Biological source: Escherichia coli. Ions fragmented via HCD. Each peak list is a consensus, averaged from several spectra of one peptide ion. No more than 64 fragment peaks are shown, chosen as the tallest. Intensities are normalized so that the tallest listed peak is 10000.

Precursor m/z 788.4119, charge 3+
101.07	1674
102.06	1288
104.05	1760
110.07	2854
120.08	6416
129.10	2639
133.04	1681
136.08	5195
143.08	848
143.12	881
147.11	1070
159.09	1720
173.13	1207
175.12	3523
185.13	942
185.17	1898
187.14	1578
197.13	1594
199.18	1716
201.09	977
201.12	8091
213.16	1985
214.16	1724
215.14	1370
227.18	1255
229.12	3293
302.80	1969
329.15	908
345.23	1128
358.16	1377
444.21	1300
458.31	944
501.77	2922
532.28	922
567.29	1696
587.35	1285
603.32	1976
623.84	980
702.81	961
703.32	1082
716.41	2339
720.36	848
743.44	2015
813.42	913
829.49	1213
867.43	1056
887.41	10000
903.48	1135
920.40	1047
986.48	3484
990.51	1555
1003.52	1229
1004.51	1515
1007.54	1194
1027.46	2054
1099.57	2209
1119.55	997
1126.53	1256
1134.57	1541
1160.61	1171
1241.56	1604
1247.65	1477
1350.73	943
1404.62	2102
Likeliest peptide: IVFLGAGSAGC[Carbamidomethyl]GIAEMIIAQTQR (prob. 90%)
PTMs: carbamidomethylation on C11
Calculated monoisotopic mass: 2362.2137 Da
Matched intensity: 23%
Backbone bonds with an ion: 7 of 22
Stretches of unproven order: I1-V2, F3-I13, A14-M16, Q20-Q22
Assigned peaks:
101.07	1674 [Q immonium]
102.06	1288 [E immonium]
104.05	1760 [M immonium]
110.07	2854 [unassigned]
120.08	6416 [F immonium]
129.10	2639 [unassigned]
133.04	1681 [C(cam) immonium]
136.08	5195 [unassigned]
143.08	848 [unassigned]
143.12	881 [unassigned]
147.11	1070 [unassigned]
159.09	1720 [unassigned]
173.13	1207 [unassigned]
175.12	3523 [y1]
185.13	942 [unassigned]
185.17	1898 [a2]
187.14	1578 [unassigned]
197.13	1594 [unassigned]
199.18	1716 [unassigned]
201.09	977 [unassigned]
201.12	8091 [unassigned]
213.16	1985 [b2]
214.16	1724 [unassigned]
215.14	1370 [unassigned]
227.18	1255 [unassigned]
229.12	3293 [unassigned]
302.80	1969 [unassigned]
329.15	908 [unassigned]
345.23	1128 [unassigned]
358.16	1377 [unassigned]
444.21	1300 [unassigned]
458.31	944 [unassigned]
501.77	2922 [unassigned]
532.28	922 [y4]
567.29	1696 [unassigned]
587.35	1285 [unassigned]
603.32	1976 [y5]
623.84	980 [unassigned]
702.81	961 [unassigned]
703.32	1082 [unassigned]
716.41	2339 [y6]
720.36	848 [unassigned]
743.44	2015 [unassigned]
813.42	913 [unassigned]
829.49	1213 [y7]
867.43	1056 [unassigned]
887.41	10000 [unassigned]
903.48	1135 [unassigned]
920.40	1047 [unassigned]
986.48	3484 [unassigned]
990.51	1555 [unassigned]
1003.52	1229 [unassigned]
1004.51	1515 [unassigned]
1007.54	1194 [unassigned]
1027.46	2054 [unassigned]
1099.57	2209 [unassigned]
1119.55	997 [unassigned]
1126.53	1256 [unassigned]
1134.57	1541 [unassigned]
1160.61	1171 [y10]
1241.56	1604 [unassigned]
1247.65	1477 [unassigned]
1350.73	943 [unassigned]
1404.62	2102 [unassigned]